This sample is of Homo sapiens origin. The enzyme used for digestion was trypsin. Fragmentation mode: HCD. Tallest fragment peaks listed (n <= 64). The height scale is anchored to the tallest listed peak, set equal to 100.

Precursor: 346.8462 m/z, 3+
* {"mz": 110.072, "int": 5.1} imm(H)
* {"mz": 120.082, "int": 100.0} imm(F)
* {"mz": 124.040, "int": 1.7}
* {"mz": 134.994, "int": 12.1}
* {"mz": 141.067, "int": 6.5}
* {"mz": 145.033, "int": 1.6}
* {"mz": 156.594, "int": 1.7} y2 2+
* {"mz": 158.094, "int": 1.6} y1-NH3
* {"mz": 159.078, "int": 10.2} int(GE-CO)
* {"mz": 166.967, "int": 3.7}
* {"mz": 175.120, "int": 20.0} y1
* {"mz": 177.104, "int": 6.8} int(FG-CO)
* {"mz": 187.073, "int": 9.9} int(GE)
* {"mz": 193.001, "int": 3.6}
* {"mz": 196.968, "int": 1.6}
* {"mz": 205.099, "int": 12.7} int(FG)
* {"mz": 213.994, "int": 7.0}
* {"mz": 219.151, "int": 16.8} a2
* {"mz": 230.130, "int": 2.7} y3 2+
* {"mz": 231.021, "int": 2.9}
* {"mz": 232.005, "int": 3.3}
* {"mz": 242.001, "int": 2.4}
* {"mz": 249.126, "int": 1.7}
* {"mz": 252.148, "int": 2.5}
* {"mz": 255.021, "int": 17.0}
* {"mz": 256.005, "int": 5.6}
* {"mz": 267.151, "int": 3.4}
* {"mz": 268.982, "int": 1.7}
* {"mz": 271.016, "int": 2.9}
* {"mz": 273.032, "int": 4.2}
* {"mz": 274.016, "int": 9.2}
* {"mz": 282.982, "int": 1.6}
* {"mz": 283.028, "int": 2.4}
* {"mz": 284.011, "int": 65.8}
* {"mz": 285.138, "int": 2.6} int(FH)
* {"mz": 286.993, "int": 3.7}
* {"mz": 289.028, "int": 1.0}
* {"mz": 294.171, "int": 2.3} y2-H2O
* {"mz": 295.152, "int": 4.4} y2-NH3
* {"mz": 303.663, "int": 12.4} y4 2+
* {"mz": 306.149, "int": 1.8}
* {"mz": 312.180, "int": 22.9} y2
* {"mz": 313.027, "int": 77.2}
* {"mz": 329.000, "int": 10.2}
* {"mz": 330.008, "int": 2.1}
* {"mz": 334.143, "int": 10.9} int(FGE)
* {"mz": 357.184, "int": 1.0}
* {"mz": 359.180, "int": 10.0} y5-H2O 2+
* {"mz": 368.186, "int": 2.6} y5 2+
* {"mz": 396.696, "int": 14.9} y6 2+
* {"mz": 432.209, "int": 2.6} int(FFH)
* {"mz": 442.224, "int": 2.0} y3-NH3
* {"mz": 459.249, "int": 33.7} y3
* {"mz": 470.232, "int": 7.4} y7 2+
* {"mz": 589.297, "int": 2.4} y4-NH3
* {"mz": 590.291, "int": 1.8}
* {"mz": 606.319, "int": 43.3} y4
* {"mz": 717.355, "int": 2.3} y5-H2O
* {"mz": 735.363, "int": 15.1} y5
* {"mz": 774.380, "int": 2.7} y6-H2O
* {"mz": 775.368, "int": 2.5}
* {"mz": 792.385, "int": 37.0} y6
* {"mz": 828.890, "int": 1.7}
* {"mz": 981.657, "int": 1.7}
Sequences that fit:
1. VFGEFFHR (prob. 99%)
Mass error: +8.1 ppm
Backbone bonds with an ion: 7 of 7
Organism: Homo sapiens
Observed mass: 1037.517 Da